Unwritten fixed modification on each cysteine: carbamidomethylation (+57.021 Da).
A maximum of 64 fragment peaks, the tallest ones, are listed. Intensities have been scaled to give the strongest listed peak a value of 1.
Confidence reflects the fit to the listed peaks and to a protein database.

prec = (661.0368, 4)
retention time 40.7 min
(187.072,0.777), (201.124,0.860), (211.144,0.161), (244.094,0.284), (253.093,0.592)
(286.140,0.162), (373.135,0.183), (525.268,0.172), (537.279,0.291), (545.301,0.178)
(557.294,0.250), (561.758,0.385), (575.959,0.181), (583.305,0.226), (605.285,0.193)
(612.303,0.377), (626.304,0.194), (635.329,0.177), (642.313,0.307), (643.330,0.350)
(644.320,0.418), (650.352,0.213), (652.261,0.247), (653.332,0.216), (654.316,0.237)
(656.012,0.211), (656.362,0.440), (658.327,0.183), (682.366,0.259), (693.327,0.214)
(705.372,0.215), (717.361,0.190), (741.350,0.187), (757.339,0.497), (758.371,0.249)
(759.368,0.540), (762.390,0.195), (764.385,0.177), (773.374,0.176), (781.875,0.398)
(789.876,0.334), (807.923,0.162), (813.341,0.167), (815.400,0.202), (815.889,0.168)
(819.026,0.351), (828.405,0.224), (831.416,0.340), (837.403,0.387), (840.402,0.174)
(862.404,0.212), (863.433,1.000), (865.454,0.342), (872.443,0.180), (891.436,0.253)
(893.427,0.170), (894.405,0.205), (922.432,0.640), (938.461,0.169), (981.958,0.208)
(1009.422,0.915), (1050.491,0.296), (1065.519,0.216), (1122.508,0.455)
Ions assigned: 612.303 (y6), 759.368 (y7 +F), 922.432 (y8 +Y), 1050.491 (y9 +Q), 741.350 (y13++), 789.876 (y14++ +P), 840.402 (y15++ +T), 819.026 (y21+++), 187.072 (b2 +DA), 244.094 (b3 +G), 373.135 (b4 +E), 201.124 (y2-NH3), 286.140 (internal TPS)
Ranked matches:
1. DAGEYECHTPSTDKQYFGSYSAK	90%
Mods: only the fixed ones
Theoretical neutral mass: 2640.1075 Da
Cleavages seen: 10 of 22
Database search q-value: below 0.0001
Protein: Immunoglobulin superfamily member 3 (IGSF3, O75054)
Position in protein: 114-136
Taxon: Homo sapiens

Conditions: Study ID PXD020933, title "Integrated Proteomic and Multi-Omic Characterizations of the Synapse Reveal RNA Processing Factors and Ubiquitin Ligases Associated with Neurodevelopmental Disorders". Species in the dataset: Homo sapiens and Mus musculus. Conditions of this sample: strain: hiPSC-derived induced neurons; material: induced neurons; time: 3 weeks; extract: postsynaptic density fraction. The proteins had been digested by trypsin. Setup: Q Exactive, HCD.